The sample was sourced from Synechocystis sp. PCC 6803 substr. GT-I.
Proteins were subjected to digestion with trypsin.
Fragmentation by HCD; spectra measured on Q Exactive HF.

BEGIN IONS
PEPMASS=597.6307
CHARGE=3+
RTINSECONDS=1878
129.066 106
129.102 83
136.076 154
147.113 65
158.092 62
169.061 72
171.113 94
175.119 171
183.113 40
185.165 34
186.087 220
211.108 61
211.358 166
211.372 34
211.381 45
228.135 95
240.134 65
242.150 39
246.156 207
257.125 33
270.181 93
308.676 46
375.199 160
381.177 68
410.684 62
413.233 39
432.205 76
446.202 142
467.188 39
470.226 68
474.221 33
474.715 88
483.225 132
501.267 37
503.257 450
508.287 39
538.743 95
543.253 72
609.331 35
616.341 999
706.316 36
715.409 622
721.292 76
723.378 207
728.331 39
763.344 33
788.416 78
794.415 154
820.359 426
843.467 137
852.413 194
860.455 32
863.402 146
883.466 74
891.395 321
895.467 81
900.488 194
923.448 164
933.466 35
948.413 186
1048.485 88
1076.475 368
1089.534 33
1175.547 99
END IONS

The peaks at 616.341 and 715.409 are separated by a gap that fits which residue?
The gap is 99.068, which matches valine (V), residue mass 99.068.

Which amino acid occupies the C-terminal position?
Arginine, written R.

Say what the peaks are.
175.119: y1 +R, 246.156: y2 +A, 375.199: y3 +E, 503.257: y4 +Q, 616.341: y5 +L, 308.676: y5++, 715.409: y6 +V, 843.467: y7 +Q, 900.488: y8 +G, 543.253: b5, 706.316: b6 +Y, 763.344: b7 +G, 820.359: b8 +G, 410.684: b8++, 891.395: b9 +A, 446.202: b9++, 948.413: b10 +G, 474.715: b10++, 1076.475: b11 +Q, 538.743: b11++, 1175.547: b12 +V, 158.092: y1-NH3, 413.233: y7-H2O++, 883.466: y8-NH3, 863.402: a9, 1048.485: a11, 129.066: internal GA, 186.087: internal GQ, 242.150: internal LQ, 257.125: internal AGQ, 136.076: immonium Y

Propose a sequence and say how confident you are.
VDRGDYGGAGQVLQEAR (confident, 99%)
Probably mixed in: LNTDENPNTASQYGIR [z=3] - 228.135: b2, 508.287: y4, 723.378: y6, 794.415: y7, 895.467: y8